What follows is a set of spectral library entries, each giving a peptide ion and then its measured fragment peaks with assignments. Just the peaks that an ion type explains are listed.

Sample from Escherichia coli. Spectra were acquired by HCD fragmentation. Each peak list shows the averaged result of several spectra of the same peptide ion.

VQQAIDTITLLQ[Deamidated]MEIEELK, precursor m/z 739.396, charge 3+
-----
1347.701:27.3 (y11)
1246.664:20.7 (y10)
1133.576:67.9 (y9)
1065.597:8.9 (b10-H2O)
1020.491:100.0 (y8)
1002.476:21.8 (y8-H2O)
970.522:16.6 (b9)
952.509:45.1 (b9-H2O)
891.448:93.1 (y7)
869.474:16.2 (b8)
851.462:9.3 (b8-H2O)
760.408:47.1 (y6)
756.388:40.4 (b7)
742.398:8.2 (y6-H2O)
655.341:19.9 (b6)
631.366:45.9 (y5)
540.315:41.0 (b5)
518.282:51.7 (y4)
500.272:11.0 (y4-H2O)
428.220:12.1 (int. QAID)
427.230:35.6 (b4)
390.134:12.2 (int. Q[Deamidated]ME)
389.240:30.6 (y3)
371.228:28.4 (y3-H2O)
356.192:21.3 (b3)
313.186:11.7 (int. QAI)
260.196:36.1 (y2)
259.093:10.6 (int. EE)
228.134:76.9 (b2)
227.176:14.3 (int. LL)
211.108:24.9 (b2-NH3)
200.103:10.6 (int. QA)
199.180:17.1 (int. LL-CO)
-----
Match confidence: 0.99